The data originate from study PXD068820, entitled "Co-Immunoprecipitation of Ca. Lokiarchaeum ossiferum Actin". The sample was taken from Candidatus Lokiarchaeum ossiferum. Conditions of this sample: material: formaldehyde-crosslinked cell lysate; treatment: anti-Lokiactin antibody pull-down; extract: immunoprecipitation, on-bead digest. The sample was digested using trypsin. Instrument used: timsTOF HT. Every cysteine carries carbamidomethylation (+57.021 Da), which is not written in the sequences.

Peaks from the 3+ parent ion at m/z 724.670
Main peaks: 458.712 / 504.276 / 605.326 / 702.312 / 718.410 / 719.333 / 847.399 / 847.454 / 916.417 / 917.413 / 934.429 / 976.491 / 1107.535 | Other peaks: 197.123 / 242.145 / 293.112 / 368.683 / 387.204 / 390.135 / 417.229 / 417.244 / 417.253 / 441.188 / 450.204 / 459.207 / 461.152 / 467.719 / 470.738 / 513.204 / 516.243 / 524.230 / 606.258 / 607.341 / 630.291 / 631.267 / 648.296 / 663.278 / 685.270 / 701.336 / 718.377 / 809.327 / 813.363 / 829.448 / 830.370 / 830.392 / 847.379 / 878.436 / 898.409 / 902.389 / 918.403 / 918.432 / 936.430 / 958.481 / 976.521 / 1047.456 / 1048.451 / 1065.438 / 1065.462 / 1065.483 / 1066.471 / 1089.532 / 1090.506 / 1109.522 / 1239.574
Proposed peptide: QLYENAQSMMEELTSGNVK
Probability correct: 0.99
Also possible: none found
Formula: C90H146N24O34S2 | Theoretical neutral mass: 2170.9875 Da | Matched intensity: 74% | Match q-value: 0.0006 | From protein: Uncharacterized protein (NEF87_004051, A0ABY6HWK5) | Position in protein: 50-68 | Neutral mass: 2170.988 Da | Order not shown by the fragments: Q1-L2, Y3-N5, G16-K19
Fragment annotation: 605.326 y(6); 847.454 y(8); 718.410 y(7); 976.491 y(9); 1107.535 y(10); 917.413 b(8)-17; 504.276 y(5); 934.429 b(8); 702.312 b(6)-17; 916.417 b(8)-18; 719.333 b(6); 847.399 b(7); 648.296 b(5); 1048.451 b(9)-17; 417.244 y(4); 1066.471 b(9) isotope; 1047.456 b(9)-18; 1065.462 b(9); 830.370 b(7)-17; 390.135 internal-MEE; 1089.532 y(10)-18; 829.448 y(8)-18; 630.291 b(5)-18; 958.481 y(9)-18; 516.243 b(4)-18; 631.267 b(5)-17; 701.336 b(6)-18; 1090.506 y(10)-17; 387.204 b(3)-18; 242.145 b(2); 293.112 internal-YE